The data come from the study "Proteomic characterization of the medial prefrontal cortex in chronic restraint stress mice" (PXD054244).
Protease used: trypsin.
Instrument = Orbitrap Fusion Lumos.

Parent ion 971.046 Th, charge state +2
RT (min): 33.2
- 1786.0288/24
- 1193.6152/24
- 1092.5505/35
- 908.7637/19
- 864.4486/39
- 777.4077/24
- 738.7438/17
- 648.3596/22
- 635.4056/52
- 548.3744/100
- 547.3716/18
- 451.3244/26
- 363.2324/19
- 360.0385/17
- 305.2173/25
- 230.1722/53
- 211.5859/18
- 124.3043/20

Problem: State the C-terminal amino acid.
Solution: K = lysine.

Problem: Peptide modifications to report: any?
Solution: Yep: a TMTpro tag on the N-terminus and a TMTpro tag on K13.

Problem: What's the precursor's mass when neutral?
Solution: 1940.077 Da; that is (m/z − 1.00728) times 2.

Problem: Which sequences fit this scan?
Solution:
1. (+304.21)-GSAQESLDTISPK(+304.21)	secure

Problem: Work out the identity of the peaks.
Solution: 548.3744 -> y2; 635.4056 -> y3; 864.4486 -> b6; 1092.5505 -> b8; 451.3244 -> y1; 305.2173 -> whole tag; 777.4077 -> b5; 1193.6152 -> b9; 648.3596 -> b4